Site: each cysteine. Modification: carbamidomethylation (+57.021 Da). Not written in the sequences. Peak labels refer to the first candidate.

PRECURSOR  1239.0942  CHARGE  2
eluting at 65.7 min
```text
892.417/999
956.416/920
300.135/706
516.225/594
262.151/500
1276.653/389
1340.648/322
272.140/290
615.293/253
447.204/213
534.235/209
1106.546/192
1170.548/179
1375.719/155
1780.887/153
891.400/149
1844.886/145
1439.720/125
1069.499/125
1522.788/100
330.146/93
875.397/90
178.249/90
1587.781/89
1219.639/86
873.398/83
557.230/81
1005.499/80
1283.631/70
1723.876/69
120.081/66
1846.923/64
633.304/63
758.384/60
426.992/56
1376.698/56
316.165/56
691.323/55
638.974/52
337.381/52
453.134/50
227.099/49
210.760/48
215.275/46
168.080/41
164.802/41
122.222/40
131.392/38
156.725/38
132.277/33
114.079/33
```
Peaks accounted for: 120.081 (imm. F) | 262.151 (y2) | 272.140 (a2) | 300.135 (b2) | 447.204 (b3) | 516.225 (b4-18) | 534.235 (b4) | 615.293 (b5-18) | 633.304 (b5) | 873.398 (b8-18) | 891.400 (b8) | 892.417 (y8-64) | 956.416 (y8) | 1005.499 (y9-64) | 1069.499 (y9) | 1106.546 (y10-64) | 1170.548 (y10) | 1219.639 (y11-64) | 1276.653 (y12-64) | 1283.631 (y11) | 1340.648 (y12) | 1375.719 (y13-64) | 1439.720 (y13) | 1522.788 (y14-64) | 1723.876 (y16-64) | 1780.887 (y17-64) | 1844.886 (y17)
Interpretation: [Delta:H(2)C(2)]-SWFSVGNSFVGLTIPYM[Oxidation]TADSR
Match confidence: 85%
Could also be: anything else [15%]
Modifications: an acetaldehyde adduct on the N-terminus and oxidation on M17 | Mass error: +0.2 ppm | Share of listed intensity explained: 84%

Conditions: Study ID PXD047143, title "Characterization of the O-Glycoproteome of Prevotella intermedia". Organism of origin: Prevotella intermedia ATCC 25611 = DSM 20706. Experimental condition: strain: ATCC 25611. Digestion enzyme: trypsin. Instrument | Orbitrap Fusion Lumos.